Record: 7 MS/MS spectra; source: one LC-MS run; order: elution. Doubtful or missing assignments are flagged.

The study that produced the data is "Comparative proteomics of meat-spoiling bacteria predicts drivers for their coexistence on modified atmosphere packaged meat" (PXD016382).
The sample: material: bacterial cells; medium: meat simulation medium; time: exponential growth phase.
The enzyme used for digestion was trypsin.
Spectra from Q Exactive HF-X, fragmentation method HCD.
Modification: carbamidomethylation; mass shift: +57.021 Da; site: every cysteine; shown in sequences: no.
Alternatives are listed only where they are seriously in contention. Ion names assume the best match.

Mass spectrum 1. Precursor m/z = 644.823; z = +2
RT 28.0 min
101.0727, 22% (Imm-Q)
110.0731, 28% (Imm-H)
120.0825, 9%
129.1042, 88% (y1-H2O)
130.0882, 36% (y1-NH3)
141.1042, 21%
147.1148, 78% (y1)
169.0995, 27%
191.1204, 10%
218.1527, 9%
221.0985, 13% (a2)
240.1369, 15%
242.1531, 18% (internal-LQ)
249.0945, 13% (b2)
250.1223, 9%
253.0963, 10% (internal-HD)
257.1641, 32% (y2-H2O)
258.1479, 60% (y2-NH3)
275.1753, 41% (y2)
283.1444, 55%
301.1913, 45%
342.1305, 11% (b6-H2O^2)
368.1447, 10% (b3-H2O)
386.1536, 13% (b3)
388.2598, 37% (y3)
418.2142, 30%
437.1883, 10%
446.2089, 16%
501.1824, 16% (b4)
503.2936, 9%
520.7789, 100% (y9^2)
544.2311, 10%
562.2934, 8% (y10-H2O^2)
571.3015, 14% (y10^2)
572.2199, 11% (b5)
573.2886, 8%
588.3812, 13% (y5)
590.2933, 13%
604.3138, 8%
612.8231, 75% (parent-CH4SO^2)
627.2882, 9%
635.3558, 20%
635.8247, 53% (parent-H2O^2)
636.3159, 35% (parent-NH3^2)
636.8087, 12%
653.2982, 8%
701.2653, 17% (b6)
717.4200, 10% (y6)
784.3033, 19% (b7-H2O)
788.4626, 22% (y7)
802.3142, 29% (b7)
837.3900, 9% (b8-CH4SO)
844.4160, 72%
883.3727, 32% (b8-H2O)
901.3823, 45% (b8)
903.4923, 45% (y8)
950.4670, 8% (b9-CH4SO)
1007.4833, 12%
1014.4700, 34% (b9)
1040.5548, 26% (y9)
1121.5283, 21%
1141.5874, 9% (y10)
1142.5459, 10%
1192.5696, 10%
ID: M(ox)THDAETVLQK
Confidence: confident

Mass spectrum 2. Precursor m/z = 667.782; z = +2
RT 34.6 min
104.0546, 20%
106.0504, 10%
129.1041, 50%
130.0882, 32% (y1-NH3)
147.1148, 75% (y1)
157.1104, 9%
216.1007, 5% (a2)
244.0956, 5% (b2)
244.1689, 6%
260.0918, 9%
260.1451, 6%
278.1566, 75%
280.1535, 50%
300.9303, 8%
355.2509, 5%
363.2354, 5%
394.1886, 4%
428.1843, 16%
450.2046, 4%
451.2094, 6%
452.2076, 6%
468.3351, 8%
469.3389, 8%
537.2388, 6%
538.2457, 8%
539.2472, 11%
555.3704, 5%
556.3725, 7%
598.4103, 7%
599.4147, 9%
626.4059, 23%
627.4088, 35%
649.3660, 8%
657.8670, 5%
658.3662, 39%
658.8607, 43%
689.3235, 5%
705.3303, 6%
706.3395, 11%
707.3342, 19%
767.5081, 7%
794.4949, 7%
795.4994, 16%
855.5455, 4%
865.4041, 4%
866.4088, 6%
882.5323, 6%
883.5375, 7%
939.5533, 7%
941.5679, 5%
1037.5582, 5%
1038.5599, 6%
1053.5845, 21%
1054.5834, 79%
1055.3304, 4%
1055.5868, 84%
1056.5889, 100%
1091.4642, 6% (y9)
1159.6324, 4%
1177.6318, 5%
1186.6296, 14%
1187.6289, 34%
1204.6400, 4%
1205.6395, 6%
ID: NETDSSDYEFK
Confidence: possible

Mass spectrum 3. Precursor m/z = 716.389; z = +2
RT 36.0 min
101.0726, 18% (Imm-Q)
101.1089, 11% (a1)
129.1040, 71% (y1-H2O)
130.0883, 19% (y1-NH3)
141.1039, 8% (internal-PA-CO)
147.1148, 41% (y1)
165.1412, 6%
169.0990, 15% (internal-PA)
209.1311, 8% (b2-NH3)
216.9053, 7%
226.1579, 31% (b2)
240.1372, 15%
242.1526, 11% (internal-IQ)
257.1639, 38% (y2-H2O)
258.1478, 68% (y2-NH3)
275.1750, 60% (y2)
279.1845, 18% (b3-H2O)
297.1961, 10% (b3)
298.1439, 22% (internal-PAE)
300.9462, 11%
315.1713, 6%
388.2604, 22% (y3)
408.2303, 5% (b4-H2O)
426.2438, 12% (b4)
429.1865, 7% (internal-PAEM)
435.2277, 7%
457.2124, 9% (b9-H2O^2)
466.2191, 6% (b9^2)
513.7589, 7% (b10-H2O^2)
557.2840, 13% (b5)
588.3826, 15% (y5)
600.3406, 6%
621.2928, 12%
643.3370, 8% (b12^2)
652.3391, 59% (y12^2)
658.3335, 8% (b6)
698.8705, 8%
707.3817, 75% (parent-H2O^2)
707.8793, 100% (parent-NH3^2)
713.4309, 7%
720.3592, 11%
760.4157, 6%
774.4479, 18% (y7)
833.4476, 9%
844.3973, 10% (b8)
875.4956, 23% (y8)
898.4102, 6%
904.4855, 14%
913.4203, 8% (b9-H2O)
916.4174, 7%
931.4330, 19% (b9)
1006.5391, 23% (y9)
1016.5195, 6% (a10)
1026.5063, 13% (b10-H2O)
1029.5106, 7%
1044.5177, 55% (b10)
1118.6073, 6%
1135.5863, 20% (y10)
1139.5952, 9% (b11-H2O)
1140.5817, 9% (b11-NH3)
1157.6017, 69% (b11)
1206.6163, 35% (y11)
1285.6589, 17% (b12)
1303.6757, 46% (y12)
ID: KPAEMTGESLIQK
Confidence: confident

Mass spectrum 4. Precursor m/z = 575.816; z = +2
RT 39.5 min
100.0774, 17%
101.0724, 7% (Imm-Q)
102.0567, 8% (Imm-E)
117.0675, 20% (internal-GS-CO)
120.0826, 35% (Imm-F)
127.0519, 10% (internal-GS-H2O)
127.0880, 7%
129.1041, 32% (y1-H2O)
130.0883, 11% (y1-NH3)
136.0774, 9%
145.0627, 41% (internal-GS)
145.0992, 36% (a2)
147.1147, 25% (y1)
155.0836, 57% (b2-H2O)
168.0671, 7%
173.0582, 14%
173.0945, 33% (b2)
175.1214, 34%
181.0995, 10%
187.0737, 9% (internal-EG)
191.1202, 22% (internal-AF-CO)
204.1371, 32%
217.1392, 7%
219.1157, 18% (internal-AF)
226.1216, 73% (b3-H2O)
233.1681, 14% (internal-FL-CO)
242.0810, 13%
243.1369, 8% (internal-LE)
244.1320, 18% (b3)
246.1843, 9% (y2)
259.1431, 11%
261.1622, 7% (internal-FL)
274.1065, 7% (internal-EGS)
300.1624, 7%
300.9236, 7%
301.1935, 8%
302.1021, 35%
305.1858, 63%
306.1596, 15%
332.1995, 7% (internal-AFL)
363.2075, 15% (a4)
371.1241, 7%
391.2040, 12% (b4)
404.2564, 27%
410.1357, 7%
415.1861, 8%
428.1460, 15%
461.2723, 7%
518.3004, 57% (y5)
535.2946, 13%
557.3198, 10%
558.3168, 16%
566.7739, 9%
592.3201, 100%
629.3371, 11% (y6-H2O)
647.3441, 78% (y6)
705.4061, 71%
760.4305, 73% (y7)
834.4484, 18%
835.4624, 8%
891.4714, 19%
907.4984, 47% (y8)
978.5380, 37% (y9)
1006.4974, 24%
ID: ATAFLEGSQVK
Confidence: confident

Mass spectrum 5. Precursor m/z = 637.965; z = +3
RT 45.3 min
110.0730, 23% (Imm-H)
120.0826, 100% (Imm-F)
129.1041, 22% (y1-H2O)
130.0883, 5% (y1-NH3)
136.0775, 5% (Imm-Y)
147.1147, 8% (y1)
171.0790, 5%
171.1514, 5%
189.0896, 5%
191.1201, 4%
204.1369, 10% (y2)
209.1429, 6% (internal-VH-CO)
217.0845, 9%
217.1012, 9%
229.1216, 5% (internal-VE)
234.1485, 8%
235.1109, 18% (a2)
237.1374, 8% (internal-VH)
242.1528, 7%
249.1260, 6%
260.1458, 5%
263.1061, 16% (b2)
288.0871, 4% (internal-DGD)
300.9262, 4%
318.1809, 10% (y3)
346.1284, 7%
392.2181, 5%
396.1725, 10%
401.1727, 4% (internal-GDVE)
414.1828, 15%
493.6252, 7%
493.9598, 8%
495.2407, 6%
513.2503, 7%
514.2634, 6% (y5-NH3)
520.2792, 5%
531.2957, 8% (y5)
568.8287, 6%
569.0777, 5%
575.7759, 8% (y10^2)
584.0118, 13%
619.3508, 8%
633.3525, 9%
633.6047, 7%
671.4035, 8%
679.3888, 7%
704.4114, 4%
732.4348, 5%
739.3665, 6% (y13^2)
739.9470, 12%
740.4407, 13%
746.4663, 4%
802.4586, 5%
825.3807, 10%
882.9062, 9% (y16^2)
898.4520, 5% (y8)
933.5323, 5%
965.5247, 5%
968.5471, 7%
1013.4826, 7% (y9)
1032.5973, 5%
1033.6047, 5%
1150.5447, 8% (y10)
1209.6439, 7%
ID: FDGDVEVHDGYFNVNGK
Confidence: confident

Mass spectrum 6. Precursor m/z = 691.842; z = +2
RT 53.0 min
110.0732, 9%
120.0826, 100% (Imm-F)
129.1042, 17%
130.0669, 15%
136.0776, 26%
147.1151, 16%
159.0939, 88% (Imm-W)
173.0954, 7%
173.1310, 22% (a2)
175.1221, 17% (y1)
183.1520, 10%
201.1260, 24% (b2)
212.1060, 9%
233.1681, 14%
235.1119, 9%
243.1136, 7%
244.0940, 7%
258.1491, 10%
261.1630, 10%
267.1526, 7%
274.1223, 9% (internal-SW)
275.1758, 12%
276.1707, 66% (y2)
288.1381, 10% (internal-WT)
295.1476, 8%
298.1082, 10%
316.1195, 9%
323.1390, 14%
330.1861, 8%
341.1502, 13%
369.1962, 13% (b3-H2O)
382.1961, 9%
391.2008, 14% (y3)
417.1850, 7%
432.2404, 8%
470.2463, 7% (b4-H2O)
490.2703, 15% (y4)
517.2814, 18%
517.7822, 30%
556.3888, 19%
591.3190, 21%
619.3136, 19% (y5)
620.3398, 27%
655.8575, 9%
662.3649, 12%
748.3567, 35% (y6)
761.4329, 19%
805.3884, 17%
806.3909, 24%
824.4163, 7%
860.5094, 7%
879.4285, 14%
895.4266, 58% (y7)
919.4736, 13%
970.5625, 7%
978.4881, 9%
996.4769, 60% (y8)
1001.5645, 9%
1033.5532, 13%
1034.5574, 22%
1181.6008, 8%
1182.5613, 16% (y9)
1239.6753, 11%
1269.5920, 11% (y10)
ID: LSWTFEEVDTR
Confidence: confident

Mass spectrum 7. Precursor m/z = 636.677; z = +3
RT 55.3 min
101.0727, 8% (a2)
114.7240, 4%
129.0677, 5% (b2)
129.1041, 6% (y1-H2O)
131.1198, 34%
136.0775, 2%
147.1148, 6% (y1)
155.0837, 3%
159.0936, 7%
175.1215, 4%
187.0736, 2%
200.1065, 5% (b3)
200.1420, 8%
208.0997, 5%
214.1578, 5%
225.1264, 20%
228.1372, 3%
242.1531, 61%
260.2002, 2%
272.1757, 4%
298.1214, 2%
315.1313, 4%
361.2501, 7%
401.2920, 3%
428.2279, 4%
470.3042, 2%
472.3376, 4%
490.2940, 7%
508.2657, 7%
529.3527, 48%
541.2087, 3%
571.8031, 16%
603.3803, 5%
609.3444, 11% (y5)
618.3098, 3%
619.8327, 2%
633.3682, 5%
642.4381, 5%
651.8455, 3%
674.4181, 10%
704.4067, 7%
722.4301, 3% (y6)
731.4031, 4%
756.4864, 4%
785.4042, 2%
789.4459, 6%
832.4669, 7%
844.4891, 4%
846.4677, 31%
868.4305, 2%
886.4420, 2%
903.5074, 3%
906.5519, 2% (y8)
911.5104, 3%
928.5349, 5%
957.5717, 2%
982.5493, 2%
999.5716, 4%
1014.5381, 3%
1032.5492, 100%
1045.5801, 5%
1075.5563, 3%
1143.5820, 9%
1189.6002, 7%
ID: AGAPTDM(ox)TIQALLPHLDK
Confidence: probable